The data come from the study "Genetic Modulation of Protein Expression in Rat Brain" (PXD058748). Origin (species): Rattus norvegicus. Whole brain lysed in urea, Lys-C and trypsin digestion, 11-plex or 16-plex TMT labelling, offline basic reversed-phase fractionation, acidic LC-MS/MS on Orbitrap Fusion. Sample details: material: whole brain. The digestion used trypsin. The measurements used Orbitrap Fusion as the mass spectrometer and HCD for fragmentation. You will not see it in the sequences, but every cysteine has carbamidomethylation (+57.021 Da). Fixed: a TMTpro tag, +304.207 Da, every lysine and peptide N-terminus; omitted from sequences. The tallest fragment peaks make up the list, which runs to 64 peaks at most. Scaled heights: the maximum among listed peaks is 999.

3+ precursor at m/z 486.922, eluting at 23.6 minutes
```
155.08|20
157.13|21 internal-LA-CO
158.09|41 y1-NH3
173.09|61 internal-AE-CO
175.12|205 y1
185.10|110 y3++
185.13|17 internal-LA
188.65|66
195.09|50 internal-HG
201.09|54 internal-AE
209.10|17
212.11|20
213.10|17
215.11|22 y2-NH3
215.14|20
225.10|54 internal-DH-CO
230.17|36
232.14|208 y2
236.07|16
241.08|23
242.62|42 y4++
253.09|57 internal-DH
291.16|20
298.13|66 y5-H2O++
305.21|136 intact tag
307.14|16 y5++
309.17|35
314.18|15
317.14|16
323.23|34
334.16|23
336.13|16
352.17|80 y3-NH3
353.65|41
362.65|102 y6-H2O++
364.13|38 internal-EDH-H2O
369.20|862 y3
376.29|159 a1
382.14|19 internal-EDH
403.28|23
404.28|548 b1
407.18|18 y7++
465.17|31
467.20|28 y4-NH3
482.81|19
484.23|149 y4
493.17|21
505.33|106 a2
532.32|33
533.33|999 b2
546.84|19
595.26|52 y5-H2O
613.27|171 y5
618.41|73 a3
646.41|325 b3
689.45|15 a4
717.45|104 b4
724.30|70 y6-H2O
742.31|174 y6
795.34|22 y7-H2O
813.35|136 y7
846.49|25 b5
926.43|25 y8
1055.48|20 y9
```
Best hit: VELAEEDHGR 99%
Chemical formula: C55[13C]7H100N16[15N]2O22 | Bond coverage: 9 of 9 | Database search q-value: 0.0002